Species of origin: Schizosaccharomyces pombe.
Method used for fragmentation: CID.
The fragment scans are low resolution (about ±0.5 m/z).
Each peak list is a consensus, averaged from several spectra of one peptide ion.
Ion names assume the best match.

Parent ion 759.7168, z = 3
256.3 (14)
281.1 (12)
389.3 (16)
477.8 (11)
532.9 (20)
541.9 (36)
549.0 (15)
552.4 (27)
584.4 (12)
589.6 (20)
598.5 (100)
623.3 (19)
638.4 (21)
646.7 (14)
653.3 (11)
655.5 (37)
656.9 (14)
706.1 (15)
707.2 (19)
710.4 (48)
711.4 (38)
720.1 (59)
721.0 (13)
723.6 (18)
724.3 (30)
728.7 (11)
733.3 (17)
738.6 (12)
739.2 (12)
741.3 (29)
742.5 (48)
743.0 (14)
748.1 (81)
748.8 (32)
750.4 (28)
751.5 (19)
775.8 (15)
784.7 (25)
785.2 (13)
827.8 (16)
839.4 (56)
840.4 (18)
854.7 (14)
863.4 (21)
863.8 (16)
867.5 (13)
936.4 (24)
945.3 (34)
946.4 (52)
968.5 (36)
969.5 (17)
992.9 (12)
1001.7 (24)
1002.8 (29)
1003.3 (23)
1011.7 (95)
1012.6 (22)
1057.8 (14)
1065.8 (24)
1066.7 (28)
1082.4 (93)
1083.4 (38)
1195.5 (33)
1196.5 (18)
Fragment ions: 389.3 y3 | 552.4 y4 | 623.3 y5 | 710.4 y6 | 839.4 y7 | 968.5 y8 | 1082.4 y9 | 706.1 y12^2 | 1011.7 y18^2 | 256.3 b2 | 638.4 b6 | 867.5 b8 | 477.8 b9^2 | 541.9 b10^2 | 655.5 b12^2 | 720.1 b13^2 | 784.7 b14^2 | 827.8 b15^2 | 863.4 b16^2 | 945.3 b17^2 | 1001.7 b18^2 | 598.5 y10^2 or b11^2 | 1195.5 y10 or b11 | 840.4 y7 13C | 969.5 y8 13C | 1083.4 y9 13C
Proposed peptide: VRPGLDQTSQLNEESAYLEK
Assignment confidence: 99%
Elemental formula: C97H157N27O36
Taxon: Schizosaccharomyces pombe
Order not shown by the fragments: V1-R2, P3-D6, Q7-T8, E19-K20